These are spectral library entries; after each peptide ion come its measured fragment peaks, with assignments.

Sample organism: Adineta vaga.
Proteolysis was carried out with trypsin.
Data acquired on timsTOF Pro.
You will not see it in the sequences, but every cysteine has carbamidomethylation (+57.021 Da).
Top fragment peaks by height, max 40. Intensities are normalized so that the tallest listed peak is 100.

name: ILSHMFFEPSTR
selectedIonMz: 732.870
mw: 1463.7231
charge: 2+
mz_array: [356.140,423.274,433.254,443.221,451.269,460.248,506.309,539.247,576.271,582.303,589.299,625.320,642.347,703.349,724.332,730.376,736.360,823.395,861.372,876.446,883.405,883.429,936.479,945.480,1005.484,1008.448,1014.470,1050.509,1122.539,1151.527,1151.570,1238.561,1304.579,1351.653,1427.720,1445.721,1449.650,1464.733,3665.334,5000.000]
intensity_array: [4,5,4,3,4,4,4,3,14,9,7,3,3,4,6,4,13,10,7,4,3,27,4,4,4,3,22,3,4,4,5,31,5,16,3,13,5,100,25,11]
annotation: ["internal SHM","a4","b4-H2O","y4-NH3","b4","y4",null,null,"y9++","b5","y5",null,null,null,null,null,"y6",null,null,"b7",null,"y7",null,null,"b8",null,"y8",null,null,"y9",null,"y10",null,"y11",null,null,null,"prec",null,null]
Chance of being right: 99%

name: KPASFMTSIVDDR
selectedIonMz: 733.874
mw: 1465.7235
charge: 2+
mz_array: [290.147,617.326,662.335,704.361,721.426,805.405,836.451,936.446,949.538,1050.582,1083.521,1170.550,1177.593,1241.580,1293.670,1338.638,1448.714,1465.653,1465.779,1466.733,3620.304,3665.122,3672.846,3675.354,5000.000]
intensity_array: [2,1,1,2,1,4,3,3,3,2,2,3,2,3,3,9,13,1,6,100,4,1,6,2,2]
annotation: ["y2","y5","b6","y6",null,"y7",null,"y8",null,null,"y9","y10","b11","y11",null,"y12",null,null,null,"prec",null,null,null,null,null]
Chance of being right: 99%